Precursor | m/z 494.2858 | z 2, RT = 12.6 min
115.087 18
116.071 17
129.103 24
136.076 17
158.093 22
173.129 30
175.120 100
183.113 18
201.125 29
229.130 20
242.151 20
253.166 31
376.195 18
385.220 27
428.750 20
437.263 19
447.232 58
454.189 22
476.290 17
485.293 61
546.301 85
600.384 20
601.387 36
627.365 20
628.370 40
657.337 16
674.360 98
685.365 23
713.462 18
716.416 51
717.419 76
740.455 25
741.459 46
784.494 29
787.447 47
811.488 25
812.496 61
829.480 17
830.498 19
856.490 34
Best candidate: VTIQVASNR
Est. probability: 0.99
Modifications: none
Elemental formula: C41H74N14O14
Monoisotopic mass: 986.5509 Da
Precursor error: +6.2 ppm
Bonds covered: 6 of 8
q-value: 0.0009
From protein: Integrase (C3Y92_02500, A0A4P6HI33)
Protein positions: 296-304
Stretches of unproven order: V1-T2, S7-N8
Fragment assignments: 175.120 y1, 376.195 y3, 447.232 y4, 546.301 y5, 674.360 y6, 787.447 y7, 201.125 b2, 158.093 y1-NH3, 657.337 y6-NH3, 385.220 y7-H2O(2+), 183.113 b2-H2O, 173.129 a2

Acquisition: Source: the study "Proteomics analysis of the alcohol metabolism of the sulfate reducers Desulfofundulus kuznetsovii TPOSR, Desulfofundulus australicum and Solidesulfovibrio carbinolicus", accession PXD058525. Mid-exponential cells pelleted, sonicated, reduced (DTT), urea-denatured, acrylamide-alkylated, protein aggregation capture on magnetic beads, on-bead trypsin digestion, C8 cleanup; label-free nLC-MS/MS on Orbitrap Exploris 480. Sample conditions: material: cells; genotype: wild type; treatment: electron donor: ethanol; dose: 20 mM; medium: sulfate basal medium with cobalt and vitamin B12; time: mid-exponential phase. The digesting enzyme was trypsin. Instrument = Orbitrap Exploris 480; fragmentation = HCD.